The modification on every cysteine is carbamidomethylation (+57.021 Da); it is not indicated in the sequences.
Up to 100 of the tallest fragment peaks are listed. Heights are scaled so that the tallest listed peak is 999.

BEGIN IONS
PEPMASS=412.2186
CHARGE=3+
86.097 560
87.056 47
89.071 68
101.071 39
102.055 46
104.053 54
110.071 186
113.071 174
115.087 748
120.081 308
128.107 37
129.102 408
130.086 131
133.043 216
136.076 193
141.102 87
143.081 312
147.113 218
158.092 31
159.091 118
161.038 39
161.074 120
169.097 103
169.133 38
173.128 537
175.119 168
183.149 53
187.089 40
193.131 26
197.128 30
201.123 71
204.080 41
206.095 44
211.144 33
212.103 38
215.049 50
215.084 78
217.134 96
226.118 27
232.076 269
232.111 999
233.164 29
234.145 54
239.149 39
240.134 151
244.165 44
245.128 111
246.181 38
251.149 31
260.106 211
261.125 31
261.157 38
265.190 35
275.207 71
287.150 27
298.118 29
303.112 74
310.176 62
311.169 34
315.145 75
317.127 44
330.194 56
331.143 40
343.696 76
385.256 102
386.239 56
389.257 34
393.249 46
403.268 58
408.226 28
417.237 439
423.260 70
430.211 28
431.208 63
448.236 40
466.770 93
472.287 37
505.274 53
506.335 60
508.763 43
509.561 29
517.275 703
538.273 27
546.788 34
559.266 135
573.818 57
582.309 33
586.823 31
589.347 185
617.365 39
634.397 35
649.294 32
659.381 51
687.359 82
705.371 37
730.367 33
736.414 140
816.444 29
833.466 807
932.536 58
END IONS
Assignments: y6 (833.466), a2 (115.087), y6^2 (417.237), y1-H2O (129.102), b2 (143.081), F immonium (120.081), y1 (147.113), C(cam) immonium (133.043), y4 (589.347), y5 (736.414), internal-PFWQ (559.266), y1-NH3 (130.086), W immonium (159.091), y3-H2O (385.256), y7^2 (466.770), internal-PFWQK (687.359), b3 (303.112), y2 (275.207), internal-PFW (431.208), y7 (932.536), y3 (403.268), y3-NH3 (386.239), internal-ACV (331.143), Q immonium (101.071), y8^2 (546.788), y9^2 (582.309), y6-NH3 (816.444), y8-NH3^2 (538.273)
Peptide call: AACVPFWQKK (confident, 99%)
Mods: only the fixed ones
Formula: C58H87N15O13S
Calculated monoisotopic mass: 1233.6328 Da
Intensity explained: 41%
Bond coverage: 9 of 9
Protein: Transcription termination factor 1 (Ttf1, Q62187)
Location: 782-791
Precursor neutral mass: 1233.634 Da
Stretches of unproven order: none

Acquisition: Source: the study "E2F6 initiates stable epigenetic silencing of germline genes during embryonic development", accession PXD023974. Sample: Mus musculus. Conditions of this sample: strain: E14TG2a embryonic stem cells; material: nuclear extract; genotype: 3xHA-E2F6 expressing; treatment: anti-HA immunoprecipitation. Mass spectrometer used: Q Exactive Plus.